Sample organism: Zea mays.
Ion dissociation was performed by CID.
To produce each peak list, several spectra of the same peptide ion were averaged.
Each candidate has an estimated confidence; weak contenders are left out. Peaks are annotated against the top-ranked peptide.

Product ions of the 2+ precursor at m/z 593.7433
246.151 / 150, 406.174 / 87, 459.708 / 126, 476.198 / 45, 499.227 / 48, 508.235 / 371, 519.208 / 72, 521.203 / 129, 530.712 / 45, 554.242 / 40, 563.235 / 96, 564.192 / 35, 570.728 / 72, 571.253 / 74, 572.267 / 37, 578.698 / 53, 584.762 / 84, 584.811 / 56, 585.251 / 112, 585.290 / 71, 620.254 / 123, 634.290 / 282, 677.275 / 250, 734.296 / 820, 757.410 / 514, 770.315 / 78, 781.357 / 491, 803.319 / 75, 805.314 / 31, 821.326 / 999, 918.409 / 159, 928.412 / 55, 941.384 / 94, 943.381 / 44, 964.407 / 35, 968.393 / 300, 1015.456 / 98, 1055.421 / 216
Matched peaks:
* 821.326 = y9
* 734.296 = y8
* 968.393 = y10
* 677.275 = y7
* 1055.421 = y11
* 246.151 = y2
* 620.254 = y6
* 563.235 = y5
* 803.319 = y9-H2O
* 519.208 = y11-H2O^2
* 476.198 = y4
Leading candidate: MSFSGGGSDDAR
Posterior probability: 99%
Runners-up: none found
Bonds covered: 9 of 11 | Order taken from the database: A11-R12